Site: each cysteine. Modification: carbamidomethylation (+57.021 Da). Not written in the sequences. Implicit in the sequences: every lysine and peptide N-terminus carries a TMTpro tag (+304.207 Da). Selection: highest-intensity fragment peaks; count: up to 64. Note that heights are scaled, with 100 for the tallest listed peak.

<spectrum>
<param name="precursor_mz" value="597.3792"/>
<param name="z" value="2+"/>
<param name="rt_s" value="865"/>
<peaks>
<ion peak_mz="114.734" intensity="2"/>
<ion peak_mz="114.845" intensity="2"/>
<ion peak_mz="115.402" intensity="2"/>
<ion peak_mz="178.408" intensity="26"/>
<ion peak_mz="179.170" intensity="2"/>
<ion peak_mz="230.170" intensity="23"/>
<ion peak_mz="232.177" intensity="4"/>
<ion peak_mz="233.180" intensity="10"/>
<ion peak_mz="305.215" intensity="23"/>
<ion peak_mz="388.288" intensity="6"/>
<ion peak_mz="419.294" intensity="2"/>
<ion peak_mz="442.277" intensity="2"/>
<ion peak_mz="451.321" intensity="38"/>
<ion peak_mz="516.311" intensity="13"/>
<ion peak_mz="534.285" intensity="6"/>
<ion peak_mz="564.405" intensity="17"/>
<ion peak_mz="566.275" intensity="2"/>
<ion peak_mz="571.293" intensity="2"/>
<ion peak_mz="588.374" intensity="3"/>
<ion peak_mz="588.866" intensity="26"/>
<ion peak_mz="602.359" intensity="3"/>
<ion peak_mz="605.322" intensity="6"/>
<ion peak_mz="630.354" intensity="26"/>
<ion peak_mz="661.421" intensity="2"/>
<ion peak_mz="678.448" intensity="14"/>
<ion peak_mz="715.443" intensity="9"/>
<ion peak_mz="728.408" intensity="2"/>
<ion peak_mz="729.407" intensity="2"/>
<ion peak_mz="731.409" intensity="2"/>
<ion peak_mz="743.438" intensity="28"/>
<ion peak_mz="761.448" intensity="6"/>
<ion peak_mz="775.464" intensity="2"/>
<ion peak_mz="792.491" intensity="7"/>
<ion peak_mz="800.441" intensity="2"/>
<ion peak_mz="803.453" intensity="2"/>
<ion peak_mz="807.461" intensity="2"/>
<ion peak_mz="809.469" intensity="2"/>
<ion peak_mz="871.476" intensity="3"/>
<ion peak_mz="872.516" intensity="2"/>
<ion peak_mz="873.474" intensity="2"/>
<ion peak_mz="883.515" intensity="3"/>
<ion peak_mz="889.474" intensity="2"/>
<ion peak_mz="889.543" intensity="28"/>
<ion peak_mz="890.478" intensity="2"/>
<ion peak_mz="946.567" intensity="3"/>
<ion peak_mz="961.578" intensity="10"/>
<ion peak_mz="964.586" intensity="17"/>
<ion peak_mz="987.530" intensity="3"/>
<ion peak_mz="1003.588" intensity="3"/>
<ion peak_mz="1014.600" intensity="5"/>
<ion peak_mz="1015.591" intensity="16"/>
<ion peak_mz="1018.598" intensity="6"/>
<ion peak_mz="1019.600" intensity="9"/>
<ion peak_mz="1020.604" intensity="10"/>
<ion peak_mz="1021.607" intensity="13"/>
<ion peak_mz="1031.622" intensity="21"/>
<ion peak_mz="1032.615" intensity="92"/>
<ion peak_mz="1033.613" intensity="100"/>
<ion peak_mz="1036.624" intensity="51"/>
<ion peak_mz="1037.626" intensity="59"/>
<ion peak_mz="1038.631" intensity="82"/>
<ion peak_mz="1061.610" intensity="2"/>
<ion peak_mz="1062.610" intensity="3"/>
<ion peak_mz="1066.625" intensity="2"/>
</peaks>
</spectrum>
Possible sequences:
1. GGPGGLK (prob. 0.65)
2. other (prob. 0.35)
Fragment matches:
m/z 305.22: intact tag
m/z 451.32: y(1)
m/z 516.31: b(3)
m/z 564.41: y(2)
m/z 588.37: precursor-H2O++
m/z 588.87: precursor-NH3++
m/z 602.36: a(5)
m/z 630.35: b(5)
m/z 661.42: y(4)-NH3
m/z 678.45: y(4)
m/z 715.44: a(6)
m/z 743.44: b(6)

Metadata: The sample originates from Homo sapiens. Conditions of this sample: strain: HCT116; material: cell lysate; extract: soluble fraction after 48-58 °C heat gradient; multiplexed treatments: water control, O-acetyl-ADP-ribose, ADP-ribose, nicotinamide, NAD, AMP (1 mM each). Peptides were produced with trypsin as the protease. MS instrument: Orbitrap Fusion Lumos | fragmentation: HCD.